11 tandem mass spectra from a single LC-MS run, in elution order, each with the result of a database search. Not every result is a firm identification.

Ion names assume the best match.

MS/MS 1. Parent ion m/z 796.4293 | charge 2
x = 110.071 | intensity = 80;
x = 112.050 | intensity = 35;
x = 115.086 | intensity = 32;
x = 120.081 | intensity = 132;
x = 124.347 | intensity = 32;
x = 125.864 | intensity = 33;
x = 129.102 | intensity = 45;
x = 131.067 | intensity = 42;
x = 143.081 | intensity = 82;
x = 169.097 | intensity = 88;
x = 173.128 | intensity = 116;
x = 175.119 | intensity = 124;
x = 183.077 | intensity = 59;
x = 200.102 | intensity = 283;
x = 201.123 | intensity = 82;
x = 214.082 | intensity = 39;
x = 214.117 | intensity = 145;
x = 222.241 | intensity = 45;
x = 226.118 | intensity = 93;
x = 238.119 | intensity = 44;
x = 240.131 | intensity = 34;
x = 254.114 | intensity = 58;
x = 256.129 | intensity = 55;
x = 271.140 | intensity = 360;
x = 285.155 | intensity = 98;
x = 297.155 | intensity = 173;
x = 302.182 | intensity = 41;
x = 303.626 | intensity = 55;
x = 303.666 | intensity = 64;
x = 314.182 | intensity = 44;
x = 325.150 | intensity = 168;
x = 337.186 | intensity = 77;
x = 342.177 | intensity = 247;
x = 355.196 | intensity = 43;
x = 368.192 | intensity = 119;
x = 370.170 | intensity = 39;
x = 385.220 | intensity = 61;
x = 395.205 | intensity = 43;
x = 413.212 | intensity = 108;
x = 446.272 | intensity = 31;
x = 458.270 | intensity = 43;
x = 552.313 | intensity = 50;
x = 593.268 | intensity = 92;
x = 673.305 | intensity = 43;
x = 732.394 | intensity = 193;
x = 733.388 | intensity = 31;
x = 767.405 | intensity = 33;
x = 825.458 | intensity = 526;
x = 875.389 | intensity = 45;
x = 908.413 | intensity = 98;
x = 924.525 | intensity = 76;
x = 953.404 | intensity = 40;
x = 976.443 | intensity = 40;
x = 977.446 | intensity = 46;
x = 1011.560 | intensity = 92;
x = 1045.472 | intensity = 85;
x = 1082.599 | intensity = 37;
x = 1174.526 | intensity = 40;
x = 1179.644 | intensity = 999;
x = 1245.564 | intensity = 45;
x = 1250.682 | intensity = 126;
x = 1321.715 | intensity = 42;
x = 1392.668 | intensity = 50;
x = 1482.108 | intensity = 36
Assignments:
115.086,int(AA-CO)
143.081,int(AA)
169.097,int(AP)
175.119,y(1)
183.077,b(2)-NH3
200.102,b(2)
214.117,int(AAA)
238.119,int(PAS-H2O)
254.114,b(3)-NH3
256.129,int(PAS)
271.140,b(3)
297.155,int(PAQ)
314.182,a(4)
325.150,b(4)-NH3
342.177,b(4)
355.196,int(APK(+58.01))
368.192,int(PAQA)
385.220,a(5)
395.205,b(5)-H2O
413.212,b(5)
458.270,y(3)
767.405,b(9)
825.458,y(7)
924.525,y(8)
1011.560,y(9)
1082.599,y(10)
1179.644,y(11)
1250.682,y(12)
1321.715,y(13)
ID: AQAAAPASVPAQAPK(+58.01)R
Match probability: 0.75

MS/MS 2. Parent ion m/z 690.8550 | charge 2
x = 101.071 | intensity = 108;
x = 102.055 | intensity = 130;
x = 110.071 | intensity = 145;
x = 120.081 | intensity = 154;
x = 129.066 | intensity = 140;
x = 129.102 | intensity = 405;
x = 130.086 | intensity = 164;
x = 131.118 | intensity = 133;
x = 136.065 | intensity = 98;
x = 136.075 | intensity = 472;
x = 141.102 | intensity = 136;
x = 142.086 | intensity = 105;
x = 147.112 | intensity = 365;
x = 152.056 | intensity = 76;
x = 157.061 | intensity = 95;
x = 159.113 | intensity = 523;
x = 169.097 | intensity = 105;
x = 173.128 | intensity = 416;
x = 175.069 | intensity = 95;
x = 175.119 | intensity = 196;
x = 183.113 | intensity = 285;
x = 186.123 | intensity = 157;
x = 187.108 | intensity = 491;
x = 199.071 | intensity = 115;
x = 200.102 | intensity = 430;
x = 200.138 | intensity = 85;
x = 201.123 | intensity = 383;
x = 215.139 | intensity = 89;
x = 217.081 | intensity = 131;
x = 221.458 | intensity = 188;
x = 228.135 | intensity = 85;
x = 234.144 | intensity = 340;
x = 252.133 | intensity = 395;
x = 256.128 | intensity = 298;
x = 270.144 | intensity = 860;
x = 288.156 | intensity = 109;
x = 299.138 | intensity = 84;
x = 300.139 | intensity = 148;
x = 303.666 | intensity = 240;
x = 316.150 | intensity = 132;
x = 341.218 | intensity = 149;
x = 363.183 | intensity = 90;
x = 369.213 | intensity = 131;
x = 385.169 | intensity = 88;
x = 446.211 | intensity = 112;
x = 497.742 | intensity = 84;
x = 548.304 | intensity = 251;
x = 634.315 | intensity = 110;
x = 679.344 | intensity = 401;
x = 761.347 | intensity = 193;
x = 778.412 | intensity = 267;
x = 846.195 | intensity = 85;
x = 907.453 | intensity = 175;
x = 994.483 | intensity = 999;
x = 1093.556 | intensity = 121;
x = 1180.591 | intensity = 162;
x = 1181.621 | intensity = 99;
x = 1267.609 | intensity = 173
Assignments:
102.055,imm E
129.102,y(1)-H2O
130.086,y(1)-NH3
147.112,y(1)
157.061,int(SS-H2O)
159.113,int(SV-CO)
169.097,int(SV-H2O)
173.128,a(2)
175.069,int(SS)
183.113,b(2)-H2O
187.108,int(SV)
199.071,int(SE-H2O)
201.123,b(2)
217.081,int(SE)
234.144,y(2)
270.144,b(3)-H2O
288.156,b(3)
316.150,int(VSE)
363.183,y(3)
369.213,b(4)-H2O
497.742,y(8)++
548.304,y(4)
634.315,y(11)++
679.344,y(5)
778.412,y(6)
907.453,y(7)
994.483,y(8)
1093.556,y(9)
1180.591,y(10)
1267.609,y(11)
ID: ISSVSEVMK(+57.02)ESK
Match probability: 0.75

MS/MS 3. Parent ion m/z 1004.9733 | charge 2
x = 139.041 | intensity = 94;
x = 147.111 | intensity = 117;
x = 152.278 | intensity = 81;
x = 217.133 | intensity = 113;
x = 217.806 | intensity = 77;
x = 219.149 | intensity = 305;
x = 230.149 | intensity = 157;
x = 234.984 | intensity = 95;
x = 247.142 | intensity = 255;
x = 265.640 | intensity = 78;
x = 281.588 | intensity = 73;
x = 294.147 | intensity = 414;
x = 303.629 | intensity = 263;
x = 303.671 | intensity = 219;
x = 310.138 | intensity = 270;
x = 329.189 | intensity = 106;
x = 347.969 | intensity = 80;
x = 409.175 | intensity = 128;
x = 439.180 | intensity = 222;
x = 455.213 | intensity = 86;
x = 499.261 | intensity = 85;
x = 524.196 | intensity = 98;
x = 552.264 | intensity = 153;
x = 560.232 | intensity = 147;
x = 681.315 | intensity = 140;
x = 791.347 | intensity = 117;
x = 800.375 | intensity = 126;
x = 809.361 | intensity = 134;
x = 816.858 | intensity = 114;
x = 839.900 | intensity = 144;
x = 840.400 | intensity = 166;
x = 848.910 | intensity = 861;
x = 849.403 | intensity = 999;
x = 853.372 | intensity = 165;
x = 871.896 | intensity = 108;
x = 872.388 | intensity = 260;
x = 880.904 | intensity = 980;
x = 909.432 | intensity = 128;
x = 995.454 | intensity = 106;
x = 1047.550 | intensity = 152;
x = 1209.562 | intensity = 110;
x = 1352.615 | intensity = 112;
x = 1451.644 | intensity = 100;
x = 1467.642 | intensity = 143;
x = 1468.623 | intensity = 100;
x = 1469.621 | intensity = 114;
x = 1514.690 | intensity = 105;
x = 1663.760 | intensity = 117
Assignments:
147.111,y(1)
219.149,a(2)
230.149,y(2)-CH4SO
247.142,b(2)
294.147,y(2)
310.138,int(PPD)
409.175,y(3)
439.180,int(PPDE)
455.213,int(PDEI)
524.196,y(4)
552.264,int(PPDEI)
853.372,y(7)
871.896,y(15)-H2O++
872.388,y(15)-NH3++
880.904,y(15)++
909.432,b(8)-H2O
995.454,precursor-NH3++
1209.562,y(10)
1451.644,y(12)
1663.760,y(14)
ID: VFPPDEIEQVSNKDDM(+15.99)K via the M+2 peak
Match probability: 0.99

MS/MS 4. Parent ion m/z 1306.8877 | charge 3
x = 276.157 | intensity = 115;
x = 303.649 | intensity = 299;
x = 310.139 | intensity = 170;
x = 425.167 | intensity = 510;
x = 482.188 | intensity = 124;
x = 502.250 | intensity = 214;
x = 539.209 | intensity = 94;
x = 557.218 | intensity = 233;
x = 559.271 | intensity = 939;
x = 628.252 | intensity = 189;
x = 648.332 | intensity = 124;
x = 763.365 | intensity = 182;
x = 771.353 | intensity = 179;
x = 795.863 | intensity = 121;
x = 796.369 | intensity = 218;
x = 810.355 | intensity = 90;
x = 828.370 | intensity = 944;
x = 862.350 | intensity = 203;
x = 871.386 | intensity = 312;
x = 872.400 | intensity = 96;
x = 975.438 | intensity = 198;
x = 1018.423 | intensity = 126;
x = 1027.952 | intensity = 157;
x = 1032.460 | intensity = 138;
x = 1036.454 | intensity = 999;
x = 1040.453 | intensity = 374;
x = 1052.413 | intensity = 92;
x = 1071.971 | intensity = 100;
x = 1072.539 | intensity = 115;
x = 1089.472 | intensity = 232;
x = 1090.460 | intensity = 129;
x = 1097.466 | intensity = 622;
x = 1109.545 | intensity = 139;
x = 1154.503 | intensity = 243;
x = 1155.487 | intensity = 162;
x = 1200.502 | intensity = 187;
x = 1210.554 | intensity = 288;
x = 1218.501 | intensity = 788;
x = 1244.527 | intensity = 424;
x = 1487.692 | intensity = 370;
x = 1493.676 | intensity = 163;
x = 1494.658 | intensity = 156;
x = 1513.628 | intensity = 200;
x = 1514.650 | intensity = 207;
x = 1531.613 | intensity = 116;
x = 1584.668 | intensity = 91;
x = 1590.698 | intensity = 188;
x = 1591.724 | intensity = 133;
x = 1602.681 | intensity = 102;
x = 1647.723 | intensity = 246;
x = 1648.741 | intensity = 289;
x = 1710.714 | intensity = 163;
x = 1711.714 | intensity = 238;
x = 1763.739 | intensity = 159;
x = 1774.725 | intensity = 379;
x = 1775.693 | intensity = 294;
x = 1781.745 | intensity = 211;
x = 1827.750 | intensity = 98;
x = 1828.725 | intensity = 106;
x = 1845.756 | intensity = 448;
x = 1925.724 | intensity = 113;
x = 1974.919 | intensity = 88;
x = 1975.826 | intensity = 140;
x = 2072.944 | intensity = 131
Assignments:
276.157,y(2)
310.139,int(PPD)
425.167,int(PPDD)
482.188,int(PPDDG)
502.250,y(4)
539.209,int(PDGPDG)
557.218,int(PSEAGD)
559.271,y(5)
771.353,y(7)
795.863,y(16)++
796.369,y(16)++ M+1
810.355,y(8)-H2O
828.370,y(8)
871.386,b(9)
1018.423,b(10)
1027.952,y(21)-NH3++
1036.454,y(21)++
1040.453,y(10)
1071.971,y(22)++
1089.472,b(11)
1097.466,y(11)
1154.503,b(12)-CH4SO
1200.502,b(12)-H2O
1210.554,y(12)
1218.501,b(12)
1493.676,y(15)
1513.628,b(15)-H2O
1514.650,y(31)-H2O++
1531.613,b(15)
1584.668,b(16)-H2O
1590.698,y(16)
1602.681,b(16)
1647.723,y(17)
1710.714,b(18)-CH4SO
1711.714,b(18)-CH4SO M+1
1774.725,b(18)
1781.745,b(19)-CH4SO
1827.750,b(19)-H2O
1828.725,b(19)-NH3
1845.756,b(19)
ID: EELRGGGGDM(+15.99)AEPSEAGDAPPDDGPPGELGPDGPDGPEEK via the M+2 peak
Match probability: 0.90

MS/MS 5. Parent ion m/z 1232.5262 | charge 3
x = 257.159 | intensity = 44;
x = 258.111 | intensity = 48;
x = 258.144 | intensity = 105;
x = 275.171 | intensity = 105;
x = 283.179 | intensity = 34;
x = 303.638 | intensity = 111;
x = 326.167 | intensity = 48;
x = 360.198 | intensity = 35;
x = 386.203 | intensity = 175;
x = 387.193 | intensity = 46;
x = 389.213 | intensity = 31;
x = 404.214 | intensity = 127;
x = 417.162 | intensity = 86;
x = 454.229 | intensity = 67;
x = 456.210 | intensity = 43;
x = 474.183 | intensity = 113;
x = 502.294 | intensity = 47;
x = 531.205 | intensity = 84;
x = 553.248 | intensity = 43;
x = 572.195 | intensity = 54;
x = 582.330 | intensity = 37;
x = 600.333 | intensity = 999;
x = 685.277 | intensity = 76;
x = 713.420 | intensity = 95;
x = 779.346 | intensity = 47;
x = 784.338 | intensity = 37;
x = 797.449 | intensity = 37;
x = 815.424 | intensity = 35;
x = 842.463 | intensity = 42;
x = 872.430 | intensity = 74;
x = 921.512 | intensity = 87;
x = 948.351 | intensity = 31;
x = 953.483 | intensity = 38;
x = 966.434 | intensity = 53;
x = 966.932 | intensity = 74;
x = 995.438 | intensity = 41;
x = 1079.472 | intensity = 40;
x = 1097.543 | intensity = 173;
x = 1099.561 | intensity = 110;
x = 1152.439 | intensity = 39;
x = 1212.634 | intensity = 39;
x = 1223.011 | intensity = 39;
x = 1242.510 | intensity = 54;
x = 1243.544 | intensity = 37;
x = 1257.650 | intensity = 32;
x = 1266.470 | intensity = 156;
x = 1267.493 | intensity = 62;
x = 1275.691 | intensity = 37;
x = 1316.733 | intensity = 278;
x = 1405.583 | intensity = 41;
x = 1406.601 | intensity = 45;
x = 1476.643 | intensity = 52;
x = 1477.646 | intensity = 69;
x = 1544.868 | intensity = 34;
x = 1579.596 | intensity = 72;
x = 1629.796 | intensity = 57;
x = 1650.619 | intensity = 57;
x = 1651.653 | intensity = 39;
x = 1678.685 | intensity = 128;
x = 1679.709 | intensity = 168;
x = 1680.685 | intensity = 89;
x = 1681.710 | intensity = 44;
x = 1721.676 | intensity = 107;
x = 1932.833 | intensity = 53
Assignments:
257.159,y(2)-H2O
258.144,y(2)-NH3
275.171,y(2)
326.167,int(PVE)
386.203,y(3)-H2O
387.193,y(3)-NH3
404.214,y(3)
417.162,int(ASEE)
454.229,int(PVEQ)
456.210,int(PSEAA)
553.248,b(5)
582.330,y(5)-H2O
600.333,y(5)
713.420,y(6)
779.346,b(7)
842.463,y(7)
953.483,y(8)-NH3
1099.561,y(9)
1212.634,y(10)
1266.470,b(11)
1579.596,b(14)
1629.796,y(14)
1650.619,b(15)
1721.676,b(16)
ID: NGFPHPEPDC(+57.02)N(+0.98)PSEAASEESNSEIEQEIPVEQK
Match probability: 0.55
Close rivals: N(+0.98)GFPHPEPDC(+57.02)NPSEAASEESNSEIEQEIPVEQK [0.05]

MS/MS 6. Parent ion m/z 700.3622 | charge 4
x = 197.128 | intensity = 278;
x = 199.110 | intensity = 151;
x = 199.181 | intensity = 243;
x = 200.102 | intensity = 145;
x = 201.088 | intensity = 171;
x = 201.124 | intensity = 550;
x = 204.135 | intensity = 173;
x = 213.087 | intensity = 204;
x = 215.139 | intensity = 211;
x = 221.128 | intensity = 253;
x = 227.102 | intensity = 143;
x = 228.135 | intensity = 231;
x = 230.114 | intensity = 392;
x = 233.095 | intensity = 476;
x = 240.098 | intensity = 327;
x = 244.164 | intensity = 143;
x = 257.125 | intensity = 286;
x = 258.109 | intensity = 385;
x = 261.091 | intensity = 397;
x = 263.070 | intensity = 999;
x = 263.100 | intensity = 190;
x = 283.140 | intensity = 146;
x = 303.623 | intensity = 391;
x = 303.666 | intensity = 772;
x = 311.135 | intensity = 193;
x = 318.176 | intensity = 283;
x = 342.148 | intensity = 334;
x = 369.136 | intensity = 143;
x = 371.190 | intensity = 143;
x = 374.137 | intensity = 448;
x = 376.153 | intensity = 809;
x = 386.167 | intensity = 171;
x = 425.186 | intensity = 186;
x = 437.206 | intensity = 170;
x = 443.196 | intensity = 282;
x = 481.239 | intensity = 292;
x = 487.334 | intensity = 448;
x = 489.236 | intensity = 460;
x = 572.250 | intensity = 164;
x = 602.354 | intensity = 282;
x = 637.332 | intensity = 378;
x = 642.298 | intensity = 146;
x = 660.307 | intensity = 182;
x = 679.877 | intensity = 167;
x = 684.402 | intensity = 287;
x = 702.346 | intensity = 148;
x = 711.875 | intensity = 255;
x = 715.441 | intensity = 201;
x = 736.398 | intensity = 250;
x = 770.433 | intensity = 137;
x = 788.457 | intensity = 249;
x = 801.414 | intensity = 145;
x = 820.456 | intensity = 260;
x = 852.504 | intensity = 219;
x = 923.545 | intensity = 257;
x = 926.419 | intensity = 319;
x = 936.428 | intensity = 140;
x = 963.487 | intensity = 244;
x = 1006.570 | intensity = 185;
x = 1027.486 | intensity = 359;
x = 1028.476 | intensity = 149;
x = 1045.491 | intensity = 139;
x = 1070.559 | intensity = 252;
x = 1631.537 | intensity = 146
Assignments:
233.095,a(2)
261.091,b(2)
342.148,b(3)-H2O
371.190,int(QEI)
386.167,int(QQE)
443.196,b(4)-H2O
487.334,y(4)
572.250,b(5)-NH3
602.354,y(5)
642.298,b(6)-H2O
660.307,b(6)
711.875,y(12)-NH3++
715.441,y(6)
820.456,y(14)++
852.504,y(7)
923.545,y(8)
1070.559,y(9)
ID: EMVTQAQQEITVQQLM(+15.99)AHLDAIRK via the M+1 peak
Match probability: 0.85

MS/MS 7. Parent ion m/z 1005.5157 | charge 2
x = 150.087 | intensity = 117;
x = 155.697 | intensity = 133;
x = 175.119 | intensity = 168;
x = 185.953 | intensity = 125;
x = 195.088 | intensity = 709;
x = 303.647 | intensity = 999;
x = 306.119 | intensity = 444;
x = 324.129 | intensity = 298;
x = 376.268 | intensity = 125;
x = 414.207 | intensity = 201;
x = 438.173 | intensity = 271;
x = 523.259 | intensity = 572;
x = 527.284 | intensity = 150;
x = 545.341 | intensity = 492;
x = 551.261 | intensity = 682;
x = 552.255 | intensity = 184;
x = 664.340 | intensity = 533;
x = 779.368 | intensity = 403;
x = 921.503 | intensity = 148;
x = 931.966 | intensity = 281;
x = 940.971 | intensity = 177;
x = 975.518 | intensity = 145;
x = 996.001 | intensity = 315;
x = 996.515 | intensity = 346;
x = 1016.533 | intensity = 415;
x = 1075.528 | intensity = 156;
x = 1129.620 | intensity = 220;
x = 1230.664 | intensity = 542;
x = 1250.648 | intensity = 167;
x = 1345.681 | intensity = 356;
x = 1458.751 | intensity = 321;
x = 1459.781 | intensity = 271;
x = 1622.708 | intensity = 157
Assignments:
195.088,b(2)
306.119,b(3)-H2O
324.129,b(3)
438.173,b(4)
523.259,a(5)
545.341,y(4)
551.261,b(5)
664.340,b(6)
779.368,b(7)
931.966,b(17)++
996.515,precursor-NH3++
1016.533,y(9)
1129.620,y(10)
1230.664,y(11)
1345.681,y(12)
ID: HGENIIDTLGAEVDRLEK via the M+1 peak
Match probability: 0.99

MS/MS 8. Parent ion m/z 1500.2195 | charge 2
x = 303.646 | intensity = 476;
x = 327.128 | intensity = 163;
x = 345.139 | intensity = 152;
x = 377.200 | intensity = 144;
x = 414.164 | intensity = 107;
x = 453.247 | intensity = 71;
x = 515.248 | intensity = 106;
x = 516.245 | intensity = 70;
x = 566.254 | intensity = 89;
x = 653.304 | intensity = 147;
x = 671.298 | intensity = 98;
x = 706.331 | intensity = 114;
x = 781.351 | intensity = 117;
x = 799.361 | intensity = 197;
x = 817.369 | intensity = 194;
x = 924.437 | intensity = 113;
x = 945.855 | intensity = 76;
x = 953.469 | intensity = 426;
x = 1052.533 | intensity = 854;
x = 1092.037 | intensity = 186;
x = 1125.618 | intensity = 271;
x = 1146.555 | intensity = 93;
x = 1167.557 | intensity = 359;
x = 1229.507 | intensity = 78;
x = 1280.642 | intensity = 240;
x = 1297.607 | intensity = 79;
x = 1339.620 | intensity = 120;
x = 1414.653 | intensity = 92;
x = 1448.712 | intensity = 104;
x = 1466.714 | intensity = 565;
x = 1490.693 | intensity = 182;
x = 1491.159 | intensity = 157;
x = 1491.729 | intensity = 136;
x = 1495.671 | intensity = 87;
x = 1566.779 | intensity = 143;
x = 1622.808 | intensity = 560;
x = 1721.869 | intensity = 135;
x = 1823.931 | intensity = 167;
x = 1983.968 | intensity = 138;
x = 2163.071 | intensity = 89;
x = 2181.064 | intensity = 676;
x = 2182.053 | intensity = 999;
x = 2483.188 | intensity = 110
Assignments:
327.128,int(SEQ-H2O)
345.139,int(SEQ)
377.200,y(3)
515.248,b(5)
653.304,y(5)
671.298,b(7)-H2O
799.361,b(8)-H2O
817.369,b(8)
953.469,y(8)
1052.533,y(9)
1146.555,y(20)-NH3++
1167.557,y(10)
1280.642,y(11)
1297.607,y(23)-NH3++
1414.653,b(14)-H2O
1448.712,y(12)-H2O
1466.714,y(12)
1490.693,precursor-NH3++
1622.808,y(14)
1721.869,y(15)
2163.071,y(19)-H2O
2181.064,y(19)
2182.053,y(19) M+1
2483.188,y(22)
ID: VASEQSSQPTC(+57.02)TVGVWIDVGSRFETEK via the M+2 peak
Match probability: 0.90

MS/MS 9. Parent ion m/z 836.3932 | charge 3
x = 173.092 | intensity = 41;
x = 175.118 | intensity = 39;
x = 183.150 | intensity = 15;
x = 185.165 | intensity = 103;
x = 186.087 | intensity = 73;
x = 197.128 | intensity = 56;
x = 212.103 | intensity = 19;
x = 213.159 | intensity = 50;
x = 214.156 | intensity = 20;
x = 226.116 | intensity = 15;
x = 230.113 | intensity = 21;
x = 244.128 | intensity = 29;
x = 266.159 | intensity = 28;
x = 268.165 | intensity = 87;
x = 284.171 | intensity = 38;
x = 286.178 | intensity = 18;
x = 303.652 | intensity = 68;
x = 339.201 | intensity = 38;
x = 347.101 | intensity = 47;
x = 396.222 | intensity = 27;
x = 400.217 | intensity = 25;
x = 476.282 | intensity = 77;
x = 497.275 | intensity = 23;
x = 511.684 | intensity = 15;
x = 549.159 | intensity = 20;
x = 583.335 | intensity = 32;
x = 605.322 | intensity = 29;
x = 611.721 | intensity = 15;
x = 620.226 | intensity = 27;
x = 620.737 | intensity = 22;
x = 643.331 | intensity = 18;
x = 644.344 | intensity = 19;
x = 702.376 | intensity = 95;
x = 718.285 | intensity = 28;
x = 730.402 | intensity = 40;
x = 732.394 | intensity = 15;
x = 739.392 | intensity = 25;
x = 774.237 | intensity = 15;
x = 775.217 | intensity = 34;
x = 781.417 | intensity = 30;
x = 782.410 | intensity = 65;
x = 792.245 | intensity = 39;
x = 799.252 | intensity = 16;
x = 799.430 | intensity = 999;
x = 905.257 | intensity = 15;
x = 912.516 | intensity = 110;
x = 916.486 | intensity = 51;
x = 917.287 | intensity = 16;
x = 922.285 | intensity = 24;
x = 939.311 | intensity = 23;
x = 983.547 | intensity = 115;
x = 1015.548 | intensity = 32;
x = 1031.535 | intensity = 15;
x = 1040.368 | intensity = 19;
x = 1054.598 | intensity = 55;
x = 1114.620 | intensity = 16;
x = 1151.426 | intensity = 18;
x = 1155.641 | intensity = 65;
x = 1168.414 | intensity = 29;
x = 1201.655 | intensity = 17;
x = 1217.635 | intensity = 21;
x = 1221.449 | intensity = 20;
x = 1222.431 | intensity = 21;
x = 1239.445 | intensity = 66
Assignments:
173.092,int(TA)
175.118,y(1)
212.103,int(TQ-H2O)
226.116,int(TAA-H2O)
230.113,int(TQ)
244.128,int(TAA)
268.165,int(ALT-H2O)
286.178,int(ALT)
347.101,b(3)
400.217,y(7)++
476.282,y(4)
549.159,b(5)
605.322,y(5)
702.376,y(6)
774.237,b(7)-H2O
775.217,b(7)-NH3
781.417,y(7)-H2O
782.410,y(7)-NH3
792.245,b(7)
799.430,y(7)
912.516,y(8)
922.285,b(8)-NH3
939.311,b(8)
983.547,y(9)
1040.368,b(9)
1155.641,y(11)
1168.414,b(10)
1221.449,b(11)-H2O
1222.431,b(11)-NH3
1239.445,b(11)
ID: AN(+0.98)C(+57.02)SDNEFTQALTAAIPPESLTR
Match probability: 0.90

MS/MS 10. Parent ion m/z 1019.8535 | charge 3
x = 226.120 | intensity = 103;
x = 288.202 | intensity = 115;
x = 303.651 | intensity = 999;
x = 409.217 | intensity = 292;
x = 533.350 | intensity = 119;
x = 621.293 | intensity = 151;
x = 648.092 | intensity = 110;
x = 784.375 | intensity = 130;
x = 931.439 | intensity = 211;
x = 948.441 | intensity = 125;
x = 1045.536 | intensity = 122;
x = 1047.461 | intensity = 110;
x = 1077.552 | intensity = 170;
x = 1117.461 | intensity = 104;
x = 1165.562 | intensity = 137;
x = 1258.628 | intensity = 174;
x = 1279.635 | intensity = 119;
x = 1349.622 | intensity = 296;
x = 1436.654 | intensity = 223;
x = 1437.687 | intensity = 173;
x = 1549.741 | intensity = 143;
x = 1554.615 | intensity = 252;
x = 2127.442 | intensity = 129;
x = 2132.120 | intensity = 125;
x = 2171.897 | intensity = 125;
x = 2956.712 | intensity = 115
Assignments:
409.217,y(3)
621.293,y(5)
784.375,y(6)
931.439,y(7)
1165.562,y(9)
1349.622,y(11)
1436.654,y(12)
1549.741,y(13)
ID: ALFPTEIHSGLLEVISPSPHFYPDFSR via the M+1 peak
Match probability: 0.90

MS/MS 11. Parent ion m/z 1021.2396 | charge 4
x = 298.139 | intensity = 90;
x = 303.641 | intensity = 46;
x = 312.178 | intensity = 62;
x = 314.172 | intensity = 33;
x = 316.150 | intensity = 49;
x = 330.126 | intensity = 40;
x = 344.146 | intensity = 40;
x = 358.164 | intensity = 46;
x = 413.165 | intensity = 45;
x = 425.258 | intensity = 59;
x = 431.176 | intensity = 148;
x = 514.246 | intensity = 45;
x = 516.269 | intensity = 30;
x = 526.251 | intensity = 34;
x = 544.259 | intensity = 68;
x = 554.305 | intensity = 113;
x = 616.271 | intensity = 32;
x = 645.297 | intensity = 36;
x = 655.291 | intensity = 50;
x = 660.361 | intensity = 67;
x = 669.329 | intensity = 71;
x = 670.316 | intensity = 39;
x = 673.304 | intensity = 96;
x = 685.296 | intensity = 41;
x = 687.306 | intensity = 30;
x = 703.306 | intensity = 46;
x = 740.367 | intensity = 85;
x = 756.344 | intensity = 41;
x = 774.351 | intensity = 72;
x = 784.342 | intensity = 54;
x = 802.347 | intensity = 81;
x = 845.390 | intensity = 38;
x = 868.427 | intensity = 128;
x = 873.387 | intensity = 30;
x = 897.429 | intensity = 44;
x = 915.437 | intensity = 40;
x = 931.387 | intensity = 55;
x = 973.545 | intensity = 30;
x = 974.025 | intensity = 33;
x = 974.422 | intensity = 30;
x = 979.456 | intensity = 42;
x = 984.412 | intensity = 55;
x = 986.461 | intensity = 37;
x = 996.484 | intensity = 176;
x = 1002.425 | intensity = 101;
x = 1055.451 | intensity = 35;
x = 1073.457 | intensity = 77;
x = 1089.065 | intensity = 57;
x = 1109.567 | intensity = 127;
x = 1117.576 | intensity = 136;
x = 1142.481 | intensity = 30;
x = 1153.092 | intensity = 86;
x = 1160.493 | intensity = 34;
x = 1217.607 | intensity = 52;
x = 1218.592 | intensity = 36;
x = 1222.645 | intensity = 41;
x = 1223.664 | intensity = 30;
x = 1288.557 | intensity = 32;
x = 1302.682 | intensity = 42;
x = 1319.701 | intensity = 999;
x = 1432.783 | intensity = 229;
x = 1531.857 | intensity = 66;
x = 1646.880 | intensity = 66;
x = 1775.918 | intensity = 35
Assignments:
298.139,b(3)-H2O
312.178,y(2)
314.172,int(ALE)
316.150,b(3)
330.126,int(EEA)
344.146,int(EDV)
413.165,b(4)-H2O
425.258,y(3)
431.176,b(4)
516.269,a(5)
526.251,b(5)-H2O
544.259,b(5)
554.305,y(4)
655.291,b(6)-H2O
660.361,y(11)++
669.329,y(5)
673.304,b(6)
740.367,y(6)
774.351,a(7)
784.342,b(7)-H2O
802.347,b(7)
868.427,y(7)
931.387,b(8)
979.456,y(8)-NH3
984.412,b(9)-H2O
996.484,y(8)
1002.425,b(9)
1055.451,b(10)-H2O
1073.457,b(10)
1089.065,y(20)++
1109.567,y(9)
1117.576,y(21)++
1142.481,b(11)-H2O
1153.092,y(22)++
1160.493,b(11)
1217.607,y(23)++
1222.645,y(10)
1288.557,b(13)
1302.682,y(11)-NH3
1319.701,y(11)
1432.783,y(12)
1531.857,y(13)
1646.880,y(14)
1775.918,y(15)
ID: DSLDLEEEAASGASSALEAGGSSGLEDVLPLLQQADELHR via the M+2 peak
Match probability: 0.99

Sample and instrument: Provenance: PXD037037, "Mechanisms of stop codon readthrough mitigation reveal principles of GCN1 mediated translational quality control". The study's record names Caenorhabditis elegans and Homo sapiens. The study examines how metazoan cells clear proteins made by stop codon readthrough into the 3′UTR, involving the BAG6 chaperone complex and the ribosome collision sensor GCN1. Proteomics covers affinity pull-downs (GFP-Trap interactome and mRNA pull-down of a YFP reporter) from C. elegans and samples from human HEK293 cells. The enzyme used for digestion was trypsin. The mass spectrometer used was Q Exactive HF, with HCD as the fragmentation method.